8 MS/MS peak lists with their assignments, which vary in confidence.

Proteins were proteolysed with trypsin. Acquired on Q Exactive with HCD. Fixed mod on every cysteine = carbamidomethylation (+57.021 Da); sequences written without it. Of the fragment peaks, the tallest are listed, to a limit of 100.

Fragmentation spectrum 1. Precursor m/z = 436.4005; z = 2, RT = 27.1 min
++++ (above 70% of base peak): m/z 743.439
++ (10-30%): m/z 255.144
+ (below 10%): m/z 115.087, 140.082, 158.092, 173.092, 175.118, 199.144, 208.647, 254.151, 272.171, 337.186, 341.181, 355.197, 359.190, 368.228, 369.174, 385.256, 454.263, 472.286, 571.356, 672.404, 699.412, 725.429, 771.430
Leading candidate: no confident match

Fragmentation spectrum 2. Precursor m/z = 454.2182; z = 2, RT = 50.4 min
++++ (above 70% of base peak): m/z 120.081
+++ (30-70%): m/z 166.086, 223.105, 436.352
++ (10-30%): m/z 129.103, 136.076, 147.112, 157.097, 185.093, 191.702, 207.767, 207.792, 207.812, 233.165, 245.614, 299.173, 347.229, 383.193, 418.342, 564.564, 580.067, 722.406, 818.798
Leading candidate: unassigned

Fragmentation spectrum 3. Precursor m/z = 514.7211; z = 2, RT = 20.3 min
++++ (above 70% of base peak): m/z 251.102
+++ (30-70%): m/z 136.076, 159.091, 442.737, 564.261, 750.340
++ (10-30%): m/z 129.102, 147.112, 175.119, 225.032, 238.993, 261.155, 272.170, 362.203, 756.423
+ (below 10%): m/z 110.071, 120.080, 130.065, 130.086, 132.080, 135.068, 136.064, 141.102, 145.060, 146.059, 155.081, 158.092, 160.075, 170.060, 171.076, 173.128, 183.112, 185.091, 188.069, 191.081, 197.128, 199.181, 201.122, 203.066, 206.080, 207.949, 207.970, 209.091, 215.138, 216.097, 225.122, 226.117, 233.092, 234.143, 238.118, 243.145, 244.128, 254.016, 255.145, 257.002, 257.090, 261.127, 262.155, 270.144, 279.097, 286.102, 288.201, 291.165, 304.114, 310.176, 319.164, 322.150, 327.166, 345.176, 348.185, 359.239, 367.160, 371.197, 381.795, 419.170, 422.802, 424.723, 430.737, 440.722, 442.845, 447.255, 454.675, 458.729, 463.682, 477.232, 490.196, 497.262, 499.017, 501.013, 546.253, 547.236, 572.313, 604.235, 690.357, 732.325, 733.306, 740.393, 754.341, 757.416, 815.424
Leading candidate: DYWSDTNK
Conf.: very strong
Peak labels: y1-H2O 129.102; y1-NH3 130.086; Y immonium 136.076; y1 147.112; W immonium 159.091; int. SD 203.066; int. TN 216.097; y2-H2O 243.145; y2-NH3 244.128; a2 251.102; y2 261.155; b2 279.097; int. SDT-H2O 286.102; int. SDT 304.114; y3-NH3 345.176; y3 362.203; y6-NH3²⁺ 367.160; y4 477.232; y5-H2O 546.253; y5-NH3 547.236; y5 564.261; y6-H2O 732.325; y6 750.340

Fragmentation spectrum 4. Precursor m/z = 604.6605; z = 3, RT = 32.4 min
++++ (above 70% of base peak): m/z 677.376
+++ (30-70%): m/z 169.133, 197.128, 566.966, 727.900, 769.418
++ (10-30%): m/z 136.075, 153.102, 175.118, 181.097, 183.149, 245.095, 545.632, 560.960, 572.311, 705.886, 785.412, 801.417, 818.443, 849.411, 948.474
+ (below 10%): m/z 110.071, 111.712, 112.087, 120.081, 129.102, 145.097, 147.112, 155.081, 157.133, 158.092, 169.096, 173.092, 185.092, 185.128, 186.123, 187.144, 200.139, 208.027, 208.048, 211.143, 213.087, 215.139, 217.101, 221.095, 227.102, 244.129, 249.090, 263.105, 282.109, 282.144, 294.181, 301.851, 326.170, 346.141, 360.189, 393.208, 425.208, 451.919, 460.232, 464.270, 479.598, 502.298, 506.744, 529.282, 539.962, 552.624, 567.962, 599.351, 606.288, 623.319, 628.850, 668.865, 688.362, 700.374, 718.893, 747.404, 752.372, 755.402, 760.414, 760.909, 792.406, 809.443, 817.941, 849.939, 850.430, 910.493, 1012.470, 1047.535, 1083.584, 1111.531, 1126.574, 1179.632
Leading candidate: LPM[+15.9949]TPLSETARPVVER
Conf.: very strong
Peak labels: R-NH3 immonium 112.087; y1-NH3 158.092; y1 175.118; a2 183.149; b2 211.143; b3-CH4SO 294.181; int. PM[+15.9949]T 346.141; y8²⁺ 464.270; y4 502.298; y15³⁺ 566.966; y10²⁺ 572.311; y5 599.351; y11²⁺ 628.850; y12-NH3²⁺ 668.865; y12²⁺ 677.376; y13-H2O²⁺ 718.893; y13²⁺ 727.900; y14-CH4SO²⁺ 769.418; y14-H2O²⁺ 792.406; y14²⁺ 801.417; y15-CH4SO²⁺ 817.941; y15-CH4SO²⁺ 13C 818.443; y15²⁺ 849.939; y10-NH3 1126.574

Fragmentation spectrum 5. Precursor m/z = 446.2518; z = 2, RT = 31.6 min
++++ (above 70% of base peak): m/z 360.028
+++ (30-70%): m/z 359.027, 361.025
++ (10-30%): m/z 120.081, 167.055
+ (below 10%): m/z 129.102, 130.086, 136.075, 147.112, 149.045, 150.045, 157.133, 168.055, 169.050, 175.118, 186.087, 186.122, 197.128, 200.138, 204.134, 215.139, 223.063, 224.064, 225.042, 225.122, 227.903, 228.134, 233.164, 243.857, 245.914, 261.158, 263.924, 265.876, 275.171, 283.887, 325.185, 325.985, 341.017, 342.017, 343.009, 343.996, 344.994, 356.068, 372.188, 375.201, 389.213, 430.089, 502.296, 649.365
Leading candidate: ELFLNAGK
Conf.: very strong
Peak labels: F immonium 120.081; y1-H2O 129.102; y1-NH3 130.086; y1 147.112; y2-H2O 186.122; y2 204.134; a2 215.139; b2-H2O 225.122; y3 275.171; y6²⁺ 325.185; b3-H2O 372.188; y4 389.213; y5 502.296; y6 649.365

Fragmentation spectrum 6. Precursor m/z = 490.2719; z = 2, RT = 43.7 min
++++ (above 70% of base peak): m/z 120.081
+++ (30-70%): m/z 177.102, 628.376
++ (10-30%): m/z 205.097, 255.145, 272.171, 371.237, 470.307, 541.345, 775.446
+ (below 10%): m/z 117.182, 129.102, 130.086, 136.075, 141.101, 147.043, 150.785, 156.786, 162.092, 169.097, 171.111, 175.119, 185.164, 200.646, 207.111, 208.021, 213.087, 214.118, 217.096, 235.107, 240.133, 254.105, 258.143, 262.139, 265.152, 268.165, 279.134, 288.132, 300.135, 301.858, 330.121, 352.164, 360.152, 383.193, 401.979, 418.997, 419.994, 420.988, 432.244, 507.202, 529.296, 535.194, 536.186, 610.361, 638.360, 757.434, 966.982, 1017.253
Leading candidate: GFFSAVVPR
Conf.: very strong
Peak labels: F immonium 120.081; int. AV 171.111; y1 175.119; a2 177.102; b2 205.097; int. FS-CO 207.111; int. FS-H2O 217.096; int. FS 235.107; int. SAV-H2O 240.133; y2-NH3 255.145; int. SAV 258.143; y2 272.171; b3 352.164; y3 371.237; y4 470.307; y5 541.345; y6-H2O 610.361; y6 628.376; y7-H2O 757.434; y7 775.446

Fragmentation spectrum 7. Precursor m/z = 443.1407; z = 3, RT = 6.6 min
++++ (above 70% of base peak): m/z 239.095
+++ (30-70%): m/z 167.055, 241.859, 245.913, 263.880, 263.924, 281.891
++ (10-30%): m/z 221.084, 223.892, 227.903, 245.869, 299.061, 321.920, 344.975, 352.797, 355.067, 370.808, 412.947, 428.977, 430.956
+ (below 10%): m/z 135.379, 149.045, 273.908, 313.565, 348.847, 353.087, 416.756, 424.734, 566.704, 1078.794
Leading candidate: unassigned

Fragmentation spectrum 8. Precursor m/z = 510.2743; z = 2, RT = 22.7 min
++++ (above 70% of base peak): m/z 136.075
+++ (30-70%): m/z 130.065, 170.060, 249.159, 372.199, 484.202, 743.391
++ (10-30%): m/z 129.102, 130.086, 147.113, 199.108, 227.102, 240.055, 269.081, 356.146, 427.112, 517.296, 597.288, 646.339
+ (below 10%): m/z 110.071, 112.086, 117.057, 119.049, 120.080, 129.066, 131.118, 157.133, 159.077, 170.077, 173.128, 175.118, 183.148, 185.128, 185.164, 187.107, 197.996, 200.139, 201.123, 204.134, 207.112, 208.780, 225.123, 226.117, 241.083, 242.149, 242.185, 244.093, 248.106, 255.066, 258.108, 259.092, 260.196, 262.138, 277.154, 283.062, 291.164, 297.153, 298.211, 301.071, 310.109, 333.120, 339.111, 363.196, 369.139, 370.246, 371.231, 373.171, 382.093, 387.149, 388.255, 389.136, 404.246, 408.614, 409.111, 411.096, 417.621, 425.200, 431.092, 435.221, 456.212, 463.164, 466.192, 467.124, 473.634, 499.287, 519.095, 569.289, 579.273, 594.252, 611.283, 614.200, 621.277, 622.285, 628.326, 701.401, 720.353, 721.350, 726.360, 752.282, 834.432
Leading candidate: YLPEEQIK
Conf.: strong
Peak labels: y1-H2O 129.102; y1-NH3 130.086; Y immonium 136.075; y1 147.113; int. PE-CO 199.108; int. PE 227.102; int. EE-H2O 241.083; int. QI 242.149; y2-H2O 242.185; a2 249.159; int. EQ 258.108; int. EE 259.092; y2 260.196; b2 277.154; int. PEE 356.146; y6-H2O²⁺ 363.196; int. EEQ-H2O 369.139; y3-H2O 370.246; y3-NH3 371.231; y6²⁺ 372.199; int. EEQ 387.149; y3 388.255; int. PEEQ 484.202; y4-H2O 499.287; y4 517.296; int. PEEQI 597.288; y5-H2O 628.326; y5 646.339; y6-NH3 726.360; y6 743.391